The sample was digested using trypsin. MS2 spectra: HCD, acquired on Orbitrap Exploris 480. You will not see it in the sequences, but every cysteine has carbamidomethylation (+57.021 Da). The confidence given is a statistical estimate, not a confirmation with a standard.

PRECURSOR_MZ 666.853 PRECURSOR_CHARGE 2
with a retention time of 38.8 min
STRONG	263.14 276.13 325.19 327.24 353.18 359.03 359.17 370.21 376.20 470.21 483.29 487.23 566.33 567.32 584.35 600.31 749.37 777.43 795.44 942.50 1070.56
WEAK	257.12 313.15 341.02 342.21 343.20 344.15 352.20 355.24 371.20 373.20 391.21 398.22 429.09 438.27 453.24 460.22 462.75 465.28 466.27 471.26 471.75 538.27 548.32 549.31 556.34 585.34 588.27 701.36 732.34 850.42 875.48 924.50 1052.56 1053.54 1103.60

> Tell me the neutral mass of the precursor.
By the relation M = (m/z − 1.00728) × 2, M is 1331.691 Da.

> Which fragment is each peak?
| m/z | ion |
|---|---|
| 263.14 | y(2) +LM |
| 391.21 | y(3) +Q |
| 538.27 | y(4) +F |
| 749.37 | y(6) +PN |
| 850.42 | y(7) +T |
| 257.12 | b(3) +QAG |
| 370.21 | b(4) +I |
| 483.29 | b(5) +L |
| 584.35 | b(6) +T |
| 795.44 | b(8) +PN |
| 942.50 | b(9) +F |
| 1070.56 | b(10) +Q |
| 732.34 | y(6)-NH3 |
| 352.20 | b(4)-H2O |
| 353.18 | b(4)-NH3 |
| 465.28 | b(5)-H2O |
| 466.27 | b(5)-NH3 |
| 566.33 | b(6)-H2O |
| 567.32 | b(6)-NH3 |
| 777.43 | b(8)-H2O |
| 924.50 | b(9)-H2O |
| 1052.56 | b(10)-H2O |
| 1053.54 | b(10)-NH3 |
| 342.21 | a(4) |
| 556.34 | a(6) |
| 276.13 | internal-FQ |
| 355.24 | internal-AGIL |
| 359.17 | internal-PNF |
| 460.22 | internal-TPNF |
| 487.23 | internal-PNFQ |
| 600.31 | internal-PNFQL |

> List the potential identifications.
QAGILTPNFQLM
Match confidence: near certain, 99%

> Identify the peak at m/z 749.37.
m/z 749.37 is due to y(6), that is, the last 6 residues (PNFQLM), charge 1+.

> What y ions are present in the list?
y2, y3, y4, y6 and y7.

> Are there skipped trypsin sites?
None present.